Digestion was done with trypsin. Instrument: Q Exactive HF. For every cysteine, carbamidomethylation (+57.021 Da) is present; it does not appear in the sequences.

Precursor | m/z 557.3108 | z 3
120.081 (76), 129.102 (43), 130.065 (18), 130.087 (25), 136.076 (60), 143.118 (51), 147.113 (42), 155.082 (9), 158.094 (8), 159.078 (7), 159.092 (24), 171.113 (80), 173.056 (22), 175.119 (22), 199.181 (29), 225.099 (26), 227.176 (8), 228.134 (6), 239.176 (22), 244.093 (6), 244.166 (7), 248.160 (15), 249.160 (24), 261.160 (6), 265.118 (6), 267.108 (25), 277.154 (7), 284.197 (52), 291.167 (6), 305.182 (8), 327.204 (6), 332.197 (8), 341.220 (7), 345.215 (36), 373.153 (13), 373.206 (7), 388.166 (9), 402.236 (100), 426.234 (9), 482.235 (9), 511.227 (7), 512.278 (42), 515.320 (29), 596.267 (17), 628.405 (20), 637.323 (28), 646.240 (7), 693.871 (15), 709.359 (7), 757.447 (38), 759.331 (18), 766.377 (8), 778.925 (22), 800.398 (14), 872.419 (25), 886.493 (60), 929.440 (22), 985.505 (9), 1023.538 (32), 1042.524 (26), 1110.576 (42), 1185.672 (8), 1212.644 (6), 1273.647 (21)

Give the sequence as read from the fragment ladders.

The neutral mass of the precursor (m/z 557.3108, 3+) is 1668.911 Da.

Series: y; read from: C-terminus; start: water plus a proton (19.018):
y1 147.113: +128.095 = K
y2 248.160: +101.047 = T
y3 345.215: +97.055 = P
y4 402.236: +57.021 = G
y5 515.320: +113.084 = L/I
y6 628.405: +113.085 = L/I
y7 757.447: +129.042 = E
y8 886.493: +129.046 = E
y9 1023.538: +137.045 = H
y10 1110.576: +87.038 = S
y11 1273.647: +163.071 = Y
Remainder from the last y ion to MH+: 396.27 = a gap (residues unknown)

From a start of one proton (1.007), the b ions read from the N-terminal end:
b2 171.113: +170.106 = a mass that would fit A + V, or G + L/I
b3 284.197: +113.084 = L/I
b(n) 1042.524: +758.327 = a gap (residues unknown)

b 284.197 plus y 1273.647 differs from the neutral mass plus two protons by 113.08 = L/I

What the steps support is <170.106>LLYSHEELLGPTK; they leave the rest open. Leu and Ile weigh the same, so both are written L.

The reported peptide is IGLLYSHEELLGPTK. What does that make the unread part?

- IG: calculated 170.106, observed 170.106
The peptide's calculated mass is 1668.909 Da.

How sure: very high
Assignments: 147.113 is y1 +K, 248.160 is y2 +T, 345.215 is y3 +P, 402.236 is y4 +G, 515.320 is y5 +L, 628.405 is y6 +L, 757.447 is y7 +E, 886.493 is y8 +E, 1023.538 is y9 +H, 512.278 is y9++, 1110.576 is y10 +S, 1273.647 is y11 +Y, 637.323 is y11++, 693.871 is y12++ +L, 778.925 is y14++ +GL, 171.113 is b2 +IG, 284.197 is b3 +L, 1042.524 is b9, 129.102 is y1-H2O, 130.087 is y1-NH3, 327.204 is y3-H2O, 249.160 is y5-H2O++, 143.118 is a2, 155.082 is int. GP, 199.181 is int. LL-CO, 225.099 is int. SH, 227.176 is int. LL, 267.108 is int. HE, 277.154 is int. LY, 136.076 is immonium Y